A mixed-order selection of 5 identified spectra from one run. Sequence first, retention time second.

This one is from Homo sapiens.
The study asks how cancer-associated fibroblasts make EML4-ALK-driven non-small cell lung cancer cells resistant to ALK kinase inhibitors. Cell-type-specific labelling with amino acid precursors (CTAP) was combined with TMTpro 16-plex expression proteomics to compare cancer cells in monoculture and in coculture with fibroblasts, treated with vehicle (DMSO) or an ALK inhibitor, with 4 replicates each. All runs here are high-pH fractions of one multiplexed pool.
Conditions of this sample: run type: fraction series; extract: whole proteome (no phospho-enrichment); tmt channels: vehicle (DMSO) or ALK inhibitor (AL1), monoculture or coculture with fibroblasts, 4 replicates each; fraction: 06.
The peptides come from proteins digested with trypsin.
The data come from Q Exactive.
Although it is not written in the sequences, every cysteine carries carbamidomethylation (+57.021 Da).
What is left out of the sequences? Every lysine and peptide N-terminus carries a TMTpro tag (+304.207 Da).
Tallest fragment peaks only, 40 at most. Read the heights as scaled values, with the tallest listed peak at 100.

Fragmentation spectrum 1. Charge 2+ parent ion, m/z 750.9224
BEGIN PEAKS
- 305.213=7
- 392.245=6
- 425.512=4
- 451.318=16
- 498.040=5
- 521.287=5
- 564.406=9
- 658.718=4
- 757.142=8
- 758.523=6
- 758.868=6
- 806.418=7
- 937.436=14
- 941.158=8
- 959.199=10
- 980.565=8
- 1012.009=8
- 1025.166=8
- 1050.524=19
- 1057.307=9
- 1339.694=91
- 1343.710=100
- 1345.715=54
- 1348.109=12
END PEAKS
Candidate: SESAEELK, probability 98%
Annotation: y1 451.318, y2 564.406, b1 392.245, b2 521.287, b6 937.436, b7 1050.524, cleaved tag 305.213
Recorded at 39.1 min

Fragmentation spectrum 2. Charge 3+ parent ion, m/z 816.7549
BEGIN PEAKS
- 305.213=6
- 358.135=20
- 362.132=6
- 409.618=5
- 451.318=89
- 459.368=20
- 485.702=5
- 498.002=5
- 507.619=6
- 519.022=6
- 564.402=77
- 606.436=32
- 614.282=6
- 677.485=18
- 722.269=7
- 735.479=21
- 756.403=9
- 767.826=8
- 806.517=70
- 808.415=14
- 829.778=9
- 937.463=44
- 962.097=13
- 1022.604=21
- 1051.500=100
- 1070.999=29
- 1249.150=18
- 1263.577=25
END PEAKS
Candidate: ASMDVENPDYSEEILK, probability 99%
Annotation: y1 451.318, y2 564.402, y3 677.485, y4 806.517, y6 1022.604, y10++ 756.403, b5 808.415, b6 937.463, b7 1051.500, b9 1263.577, cleaved tag 305.213
Recorded at 61.7 min

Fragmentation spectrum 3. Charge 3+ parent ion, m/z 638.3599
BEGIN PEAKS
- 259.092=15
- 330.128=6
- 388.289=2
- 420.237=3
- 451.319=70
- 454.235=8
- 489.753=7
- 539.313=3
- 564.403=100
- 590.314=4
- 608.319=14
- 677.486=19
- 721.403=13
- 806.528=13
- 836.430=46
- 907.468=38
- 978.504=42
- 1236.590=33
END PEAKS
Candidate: DSTLDAAEEIIK, probability 99%
Annotation: y1 451.319, y2 564.403, y3 677.486, y4 806.528, b1 420.237, b3 608.319, b4 721.403, b5 836.430, b6 907.468, b7 978.504, b9 1236.590, b3-H2O 590.314, int(EE) 259.092, int(AEE) 330.128
Recorded at 64.0 min

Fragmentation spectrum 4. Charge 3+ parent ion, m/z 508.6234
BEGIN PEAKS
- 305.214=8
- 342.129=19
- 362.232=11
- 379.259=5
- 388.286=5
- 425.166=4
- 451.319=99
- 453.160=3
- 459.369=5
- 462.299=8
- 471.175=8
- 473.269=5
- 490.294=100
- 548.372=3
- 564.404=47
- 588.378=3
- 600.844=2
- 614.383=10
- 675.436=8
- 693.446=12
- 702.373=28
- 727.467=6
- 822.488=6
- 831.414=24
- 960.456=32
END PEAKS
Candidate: GQPDEELK, probability 90%
Annotation: y1 451.319, y2 564.404, y3 693.446, y4 822.488, b1 362.232, b2 490.294, b4 702.373, b5 831.414, b6 960.456, y3-H2O 675.436, b2-NH3 473.269, a2 462.299, int(PDE) 342.129, int(PDEE) 471.175, cleaved tag 305.214
Recorded at 39.5 min

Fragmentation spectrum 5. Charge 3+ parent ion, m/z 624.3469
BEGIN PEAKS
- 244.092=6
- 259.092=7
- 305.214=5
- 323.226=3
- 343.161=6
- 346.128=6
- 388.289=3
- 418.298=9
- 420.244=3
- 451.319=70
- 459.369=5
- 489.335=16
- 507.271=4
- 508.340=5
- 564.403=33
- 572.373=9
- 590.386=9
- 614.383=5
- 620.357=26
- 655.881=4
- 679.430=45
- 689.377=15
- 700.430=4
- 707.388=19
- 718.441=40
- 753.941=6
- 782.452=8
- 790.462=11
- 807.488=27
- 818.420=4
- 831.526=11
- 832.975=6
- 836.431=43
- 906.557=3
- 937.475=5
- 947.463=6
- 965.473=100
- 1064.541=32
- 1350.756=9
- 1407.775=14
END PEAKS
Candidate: DSLSEEVQDLK, probability 99%
Annotation: y1 451.319, y2 564.403, y3 679.430, y4 807.488, y5 906.557, b1 420.244, b2 507.271, b3 620.357, b4 707.388, b5 836.431, b6 965.473, b7 1064.541, y4-NH3 790.462, b4-H2O 689.377, b5-H2O 818.420, b6-H2O 947.463, a6 937.475, int(QD) 244.092, int(EE) 259.092, int(VQD) 343.161, cleaved tag 305.214
Recorded at 59.0 min